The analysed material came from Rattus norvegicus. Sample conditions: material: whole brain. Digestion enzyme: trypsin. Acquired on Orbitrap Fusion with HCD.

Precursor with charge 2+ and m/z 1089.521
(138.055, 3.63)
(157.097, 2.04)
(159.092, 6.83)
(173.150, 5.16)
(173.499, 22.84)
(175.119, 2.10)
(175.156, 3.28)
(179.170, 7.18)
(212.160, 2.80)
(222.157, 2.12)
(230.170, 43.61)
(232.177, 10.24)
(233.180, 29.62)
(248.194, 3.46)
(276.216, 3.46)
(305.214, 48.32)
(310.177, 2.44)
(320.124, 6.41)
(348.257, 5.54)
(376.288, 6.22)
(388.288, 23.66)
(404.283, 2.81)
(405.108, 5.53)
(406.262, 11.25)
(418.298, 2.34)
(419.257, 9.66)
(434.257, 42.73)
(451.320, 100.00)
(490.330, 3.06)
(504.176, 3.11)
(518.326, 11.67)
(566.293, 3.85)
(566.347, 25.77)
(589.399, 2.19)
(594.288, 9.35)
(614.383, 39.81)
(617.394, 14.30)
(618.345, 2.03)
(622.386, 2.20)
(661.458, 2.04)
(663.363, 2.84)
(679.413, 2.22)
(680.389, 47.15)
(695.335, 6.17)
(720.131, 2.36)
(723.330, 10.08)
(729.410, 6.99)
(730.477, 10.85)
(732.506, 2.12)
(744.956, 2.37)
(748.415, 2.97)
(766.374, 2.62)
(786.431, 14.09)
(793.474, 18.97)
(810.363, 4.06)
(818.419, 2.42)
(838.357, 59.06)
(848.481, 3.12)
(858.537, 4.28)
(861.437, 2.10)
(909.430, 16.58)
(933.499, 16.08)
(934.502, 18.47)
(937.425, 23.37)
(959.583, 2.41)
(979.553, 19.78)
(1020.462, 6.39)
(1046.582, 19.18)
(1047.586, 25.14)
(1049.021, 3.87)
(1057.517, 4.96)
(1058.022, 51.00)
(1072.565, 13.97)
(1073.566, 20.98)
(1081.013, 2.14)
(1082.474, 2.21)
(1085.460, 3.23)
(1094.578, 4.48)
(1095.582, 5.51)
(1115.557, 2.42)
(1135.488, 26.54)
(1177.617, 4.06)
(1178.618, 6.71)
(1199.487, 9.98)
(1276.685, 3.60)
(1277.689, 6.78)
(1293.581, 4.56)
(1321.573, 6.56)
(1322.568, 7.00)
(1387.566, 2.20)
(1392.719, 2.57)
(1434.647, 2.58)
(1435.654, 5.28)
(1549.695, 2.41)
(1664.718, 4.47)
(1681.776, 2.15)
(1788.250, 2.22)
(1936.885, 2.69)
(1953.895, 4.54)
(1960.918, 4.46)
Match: (tmtpro)-EC(cam)EDVM(ox)DWINDK(tmtpro)
Confidence: 99%
Molecular formula: C80[13C]14H146N18[15N]4O32S2
Stretches of unproven order: none
Fragment assignments: 451.32 is y1 +K(tmtpro); 566.35 is y2 +D; 680.39 is y3 +N; 793.47 is y4 +I; 979.55 is y5 +W; 1094.58 is y6 +D; 434.26 is b1 +(tmtpro)-E; 594.29 is b2 +C(cam); 723.33 is b3 +E; 838.36 is b4 +D; 937.43 is b5 +V; 1199.49 is b7 +M(ox)D; 663.36 is y3-NH3; 1177.62 is y7-CH4SO; 1276.69 is y8-CH4SO; 1020.46 is b6-CH4SO; 1135.49 is b7-CH4SO; 1321.57 is b8-CH4SO; 1434.65 is b9-CH4SO; 406.26 is a1; 566.29 is a2; 695.34 is a3; 810.36 is a4; 909.43 is a5; 1057.52 is prec-CH4SO 2+; 1081.01 is prec-NH3 2+; 405.11 is internal C(cam)ED; 504.18 is internal C(cam)EDV; 159.09 is immonium W; 305.21 is intact tag; 1095.58 is y6 isotope; 1322.57 is b8-CH4SO isotope